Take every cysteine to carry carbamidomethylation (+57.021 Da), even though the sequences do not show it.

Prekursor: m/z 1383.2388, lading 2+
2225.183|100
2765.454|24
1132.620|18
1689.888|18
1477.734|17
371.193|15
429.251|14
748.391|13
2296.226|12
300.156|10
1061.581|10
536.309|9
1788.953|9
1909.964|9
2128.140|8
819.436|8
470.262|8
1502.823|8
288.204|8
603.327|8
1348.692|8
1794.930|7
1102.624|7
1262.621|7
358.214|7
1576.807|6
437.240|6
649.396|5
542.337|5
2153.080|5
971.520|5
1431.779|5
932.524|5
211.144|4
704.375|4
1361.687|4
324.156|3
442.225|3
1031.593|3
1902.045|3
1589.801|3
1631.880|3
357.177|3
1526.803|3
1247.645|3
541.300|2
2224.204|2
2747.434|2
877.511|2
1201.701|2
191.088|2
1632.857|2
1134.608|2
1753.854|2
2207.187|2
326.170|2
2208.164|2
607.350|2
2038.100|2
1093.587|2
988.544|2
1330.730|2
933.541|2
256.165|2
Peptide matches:
- DALAVAPPELVLVETDAPFLTPAPYR (very high, 99%)
Monoisotopic mass: 2764.4687 Da | Mass error: -2.1 ppm | Cleavages seen: 16 of 25 | Taxon: Streptomyces rimosus | Precursor neutral mass: 2764.463 Da
Peak assignments:
- internal ALA, 256.165
- b_3, 300.156
- internal PPE, 324.156
- internal PFL, 358.214
- b_4, 371.193
- internal APFL, 429.251
- internal PPEL, 437.240
- b_5, 470.262
- internal PPELV, 536.309
- b_6, 541.300
- y_5, 603.327
- internal PPELVL, 649.396
- y_6, 704.375
- y_9, 1061.581
- y_10, 1132.620
- y_11, 1247.645
- y_12, 1348.692
- y_13, 1477.734
- y_14, 1576.807
- y_15, 1689.888
- y_16, 1788.953
- y_17, 1902.045
- y_19, 2128.140
- y_20-H2O, 2207.187
- y_20-NH3, 2208.164
- y_20, 2225.183
- y_21, 2296.226

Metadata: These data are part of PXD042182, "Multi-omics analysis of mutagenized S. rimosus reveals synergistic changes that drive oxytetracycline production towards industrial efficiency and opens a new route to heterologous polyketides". Sample: Streptomyces rimosus subsp. rimosus. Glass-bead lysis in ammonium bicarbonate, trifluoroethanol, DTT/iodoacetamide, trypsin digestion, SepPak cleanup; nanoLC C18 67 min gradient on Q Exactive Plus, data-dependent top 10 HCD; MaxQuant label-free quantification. Sample details: material: cells. The sample was digested using trypsin. The peak lists were processed by MaxQuant, which moves fragments of known charge to their 1+ m/z.